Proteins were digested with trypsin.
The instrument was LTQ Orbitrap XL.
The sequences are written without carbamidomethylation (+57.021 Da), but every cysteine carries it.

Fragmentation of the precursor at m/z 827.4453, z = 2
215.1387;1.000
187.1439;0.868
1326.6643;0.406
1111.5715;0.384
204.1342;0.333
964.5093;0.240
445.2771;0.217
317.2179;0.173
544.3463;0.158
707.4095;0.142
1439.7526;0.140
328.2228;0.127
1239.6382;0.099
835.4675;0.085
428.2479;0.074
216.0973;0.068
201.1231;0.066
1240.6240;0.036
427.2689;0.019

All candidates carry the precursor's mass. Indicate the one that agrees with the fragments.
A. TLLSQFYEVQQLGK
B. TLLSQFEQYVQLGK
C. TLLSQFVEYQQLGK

Option: B; peptide: TLLSQFEQYVQLGK. The number of matched b and y ions is 10 for A, 13 for B and 10 for C.

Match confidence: almost certain
Identified fragments:
* 204.1342 = y2
* 317.2179 = y3
* 445.2771 = y4
* 544.3463 = y5
* 707.4095 = y6
* 835.4675 = y7
* 964.5093 = y8
* 1111.5715 = y9
* 1239.6382 = y10
* 1326.6643 = y11
* 1439.7526 = y12
* 215.1387 = b2
* 328.2228 = b3
* 427.2689 = y4-H2O
* 428.2479 = y4-NH3
* 187.1439 = a2
* 201.1231 = int LS
* 216.0973 = int SQ